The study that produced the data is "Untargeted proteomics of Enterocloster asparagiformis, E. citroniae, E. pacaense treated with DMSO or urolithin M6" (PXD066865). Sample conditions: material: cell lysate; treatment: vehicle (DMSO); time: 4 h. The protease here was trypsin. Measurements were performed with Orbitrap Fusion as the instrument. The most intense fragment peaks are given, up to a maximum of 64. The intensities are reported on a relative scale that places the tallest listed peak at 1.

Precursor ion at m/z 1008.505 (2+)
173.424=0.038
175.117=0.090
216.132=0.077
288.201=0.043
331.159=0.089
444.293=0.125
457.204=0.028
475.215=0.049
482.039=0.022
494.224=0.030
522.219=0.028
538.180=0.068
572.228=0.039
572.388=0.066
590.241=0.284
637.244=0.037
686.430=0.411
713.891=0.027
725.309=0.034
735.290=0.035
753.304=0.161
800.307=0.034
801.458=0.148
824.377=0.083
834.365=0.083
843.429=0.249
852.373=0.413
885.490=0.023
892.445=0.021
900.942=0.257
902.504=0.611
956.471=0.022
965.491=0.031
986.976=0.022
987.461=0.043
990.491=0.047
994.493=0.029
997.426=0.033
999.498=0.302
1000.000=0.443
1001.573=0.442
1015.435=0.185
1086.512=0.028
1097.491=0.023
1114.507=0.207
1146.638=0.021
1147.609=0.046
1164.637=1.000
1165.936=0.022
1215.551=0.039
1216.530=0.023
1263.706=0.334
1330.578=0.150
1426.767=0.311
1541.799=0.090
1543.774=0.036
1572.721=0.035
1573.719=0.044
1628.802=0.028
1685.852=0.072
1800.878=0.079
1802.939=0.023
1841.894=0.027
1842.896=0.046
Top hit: SKDGSDYVYVTDNKGVIR [very high]
PTMs: none
Chemical formula: C87H138N24O31
Calculated mass: 2014.9960 Da
Explained intensity: 92%
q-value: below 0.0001
Protein's organism: Enterocloster citroniae
Neutral mass: 2014.995 Da
Order not fixed by the main ion series: S1-K2, G4-S5, G15-V16
Matched peaks: 175.117 y(1), 216.132 b(2), 288.201 y(2), 331.159 b(3), 444.293 y(4), 457.204 b(5)-H2O, 475.215 b(5), 572.228 b(6)-H2O, 572.388 y(5), 590.241 b(6), 686.430 y(6), 713.891 y(12) 2+, 725.309 a(7), 735.290 b(7)-H2O, 753.304 b(7), 801.458 y(7), 824.377 a(8), 834.365 b(8)-H2O, 843.429 y(15) 2+, 852.373 b(8), 900.942 y(16) 2+, 902.504 y(8), 956.471 y(17)-NH3 2+, 997.426 b(9)-H2O, 999.498 precursor-H2O 2+, 1000.000 precursor-NH3 2+, 1001.573 y(9), 1015.435 b(9), 1086.512 a(10), 1114.507 b(10), 1147.609 y(10)-NH3, 1164.637 y(10), 1215.551 b(11), 1263.706 y(11), 1330.578 b(12), 1426.767 y(12), 1541.799 y(13), 1572.721 b(14), 1573.719 b(14) isotope, 1685.852 y(15), 1800.878 y(16), 1841.894 b(17), 1842.896 b(17) isotope